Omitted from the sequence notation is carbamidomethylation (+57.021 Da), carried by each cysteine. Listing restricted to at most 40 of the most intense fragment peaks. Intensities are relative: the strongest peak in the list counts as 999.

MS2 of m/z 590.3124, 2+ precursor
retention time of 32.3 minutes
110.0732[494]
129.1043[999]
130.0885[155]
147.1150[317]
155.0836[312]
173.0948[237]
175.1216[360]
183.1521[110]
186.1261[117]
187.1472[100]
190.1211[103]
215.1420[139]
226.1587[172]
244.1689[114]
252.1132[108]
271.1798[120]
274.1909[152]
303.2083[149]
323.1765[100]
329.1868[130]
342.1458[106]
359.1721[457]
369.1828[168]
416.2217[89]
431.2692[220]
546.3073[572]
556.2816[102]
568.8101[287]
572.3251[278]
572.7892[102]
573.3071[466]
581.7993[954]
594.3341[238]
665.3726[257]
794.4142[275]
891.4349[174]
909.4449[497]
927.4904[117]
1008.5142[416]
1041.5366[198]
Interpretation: (carb)-KVDEAYGAGVK, fairly confident, 85%
PTMs: carbamylation on the N-terminus; Formula: C51H82N14O18; Precursor error: +14.5 ppm; Backbone bonds with an ion: 8 of 10; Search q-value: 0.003; Organism: Brochothrix thermosphacta; Order not fixed by the main ion series: G7-A8, G9-V10
Annotated peaks:
110.0732[494] "?"
129.1043[999] "y1-H2O"
130.0885[155] "y1-NH3"
147.1150[317] "y1"
155.0836[312] "?"
173.0948[237] "?"
175.1216[360] "?"
183.1521[110] "?"
186.1261[117] "?"
187.1472[100] "?"
190.1211[103] "?"
215.1420[139] "?"
226.1587[172] "?"
244.1689[114] "?"
252.1132[108] "?"
271.1798[120] "b2"
274.1909[152] "?"
303.2083[149] "y3"
323.1765[100] "?"
329.1868[130] "?"
342.1458[106] "?"
359.1721[457] "?"
369.1828[168] "b3-NH3"
416.2217[89] "?"
431.2692[220] "y5"
546.3073[572] "?"
556.2816[102] "?"
568.8101[287] "?"
572.3251[278] "?"
572.7892[102] "?"
573.3071[466] "?"
581.7993[954] "precursor-NH3++"
594.3341[238] "y6"
665.3726[257] "y7"
794.4142[275] "y8"
891.4349[174] "y9-H2O"
909.4449[497] "y9"
927.4904[117] "?"
1008.5142[416] "y10"
1041.5366[198] "?"

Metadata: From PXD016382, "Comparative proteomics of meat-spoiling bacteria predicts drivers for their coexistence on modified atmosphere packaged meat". Conditions of this sample: material: bacterial cells; medium: meat simulation medium; time: exponential growth phase. Digestion enzyme: trypsin. Fragmentation: HCD; instrument: Q Exactive HF-X.